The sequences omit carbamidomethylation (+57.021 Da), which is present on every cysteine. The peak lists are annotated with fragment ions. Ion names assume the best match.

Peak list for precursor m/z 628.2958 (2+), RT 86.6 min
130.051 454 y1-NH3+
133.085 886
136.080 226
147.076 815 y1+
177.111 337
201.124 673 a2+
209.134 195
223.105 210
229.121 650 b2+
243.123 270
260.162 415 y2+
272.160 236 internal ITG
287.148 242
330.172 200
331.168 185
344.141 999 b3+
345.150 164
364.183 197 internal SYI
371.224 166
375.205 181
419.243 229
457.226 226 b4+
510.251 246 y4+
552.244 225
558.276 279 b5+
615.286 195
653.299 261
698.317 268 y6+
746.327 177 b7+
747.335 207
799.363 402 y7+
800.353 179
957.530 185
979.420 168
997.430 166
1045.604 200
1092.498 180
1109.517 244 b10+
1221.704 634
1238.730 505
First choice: DLDITGMSYIQ [very high]
Mods: none; Chemical formula: C54H86N12O20S; Share of listed intensity explained: 49%; Backbone bonds with an ion: 7 of 10; Measured neutral mass: 1254.577 Da; Residues the ladder does not order: D1-L2, G6-M7, S8-Y9

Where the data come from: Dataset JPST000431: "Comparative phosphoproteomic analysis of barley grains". Conditions of this sample: organism: Hordeum vulgare; material: seed embryo; extract: phosphopeptide enrichment (HAMMOC). The proteins underwent trypsin digestion. Measured on TripleTOF 5600.